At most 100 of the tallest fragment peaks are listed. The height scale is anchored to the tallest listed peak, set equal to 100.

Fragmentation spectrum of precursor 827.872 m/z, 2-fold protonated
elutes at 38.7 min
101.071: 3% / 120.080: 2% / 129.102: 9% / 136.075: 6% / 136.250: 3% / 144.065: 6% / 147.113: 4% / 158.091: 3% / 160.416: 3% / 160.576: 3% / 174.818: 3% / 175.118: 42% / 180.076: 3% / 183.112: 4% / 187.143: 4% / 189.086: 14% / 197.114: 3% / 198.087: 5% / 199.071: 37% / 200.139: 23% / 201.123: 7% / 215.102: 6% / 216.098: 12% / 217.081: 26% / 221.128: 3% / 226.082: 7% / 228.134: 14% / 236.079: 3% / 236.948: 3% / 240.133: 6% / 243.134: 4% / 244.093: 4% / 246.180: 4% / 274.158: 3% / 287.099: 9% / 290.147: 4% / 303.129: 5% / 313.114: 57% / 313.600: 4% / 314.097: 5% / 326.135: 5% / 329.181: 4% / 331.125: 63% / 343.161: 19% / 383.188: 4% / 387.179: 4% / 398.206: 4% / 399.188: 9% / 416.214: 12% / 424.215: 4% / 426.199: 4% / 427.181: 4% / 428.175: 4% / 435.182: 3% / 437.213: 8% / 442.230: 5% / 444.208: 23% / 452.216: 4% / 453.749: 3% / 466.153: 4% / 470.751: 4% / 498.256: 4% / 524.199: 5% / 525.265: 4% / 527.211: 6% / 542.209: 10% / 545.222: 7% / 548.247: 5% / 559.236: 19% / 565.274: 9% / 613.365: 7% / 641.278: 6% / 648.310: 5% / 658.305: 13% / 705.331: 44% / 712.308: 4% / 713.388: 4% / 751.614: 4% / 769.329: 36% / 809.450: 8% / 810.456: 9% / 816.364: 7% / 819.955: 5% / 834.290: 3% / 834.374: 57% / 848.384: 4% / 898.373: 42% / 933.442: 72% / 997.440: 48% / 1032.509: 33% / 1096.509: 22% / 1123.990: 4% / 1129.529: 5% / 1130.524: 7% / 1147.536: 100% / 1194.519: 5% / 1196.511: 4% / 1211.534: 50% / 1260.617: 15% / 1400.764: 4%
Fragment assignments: {"101.071": "imm Q", "120.080": "imm F", "158.091": "y1-NH3", "175.118": "y1", "189.086": "a2", "198.087": "int. TN-H2O", "199.071": "b2-H2O", "200.139": "int. NI-CO", "215.102": "int. DV", "216.098": "int. TN", "217.081": "b2", "228.134": "int. NI", "290.147": "y2", "303.129": "a3", "313.114": "b3-H2O", "314.097": "b3-NH3", "329.181": "int. TNI", "331.125": "b3", "343.161": "int. NID", "416.214": "a4", "426.199": "b4-H2O", "427.181": "b4-NH3", "437.213": "y3", "442.230": "int. NIDV", "444.208": "b4", "542.209": "b5-NH3", "548.247": "y4-NH3", "559.236": "b5", "565.274": "y4", "641.278": "b6-NH3", "648.310": "y5-CH4SO", "658.305": "b6", "705.331": "y6-CH4SO", "712.308": "y5", "769.329": "y6", "834.374": "y7-CH4SO", "898.373": "y7", "933.442": "y8-CH4SO", "997.440": "y8", "1032.509": "y9-CH4SO", "1096.509": "y9", "1147.536": "y10-CH4SO", "1194.519": "y10-NH3", "1211.534": "y10", "1260.617": "y11-CH4SO"}
Proposed sequence: DTNIDVVEGM(+15.99)QFDR, probability 0.99
Chemical formula: C68H107N19O27S
Theoretical neutral mass: 1653.7305 Da
Explained intensity: 79%
Backbone bonds with an ion: 12 of 13
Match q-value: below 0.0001
Observed mass: 1653.729 Da

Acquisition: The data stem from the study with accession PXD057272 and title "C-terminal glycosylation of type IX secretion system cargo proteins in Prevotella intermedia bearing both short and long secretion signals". Species of origin: Prevotella intermedia ATCC 25611 = DSM 20706. The sample: strain: ATCC 25611; medium: brain-heart infusion and tryptic soy broth with hemin, vitamin K and cysteine; time: 24 h growth. Proteins were subjected to digestion with trypsin. Spectra from Orbitrap Fusion Lumos.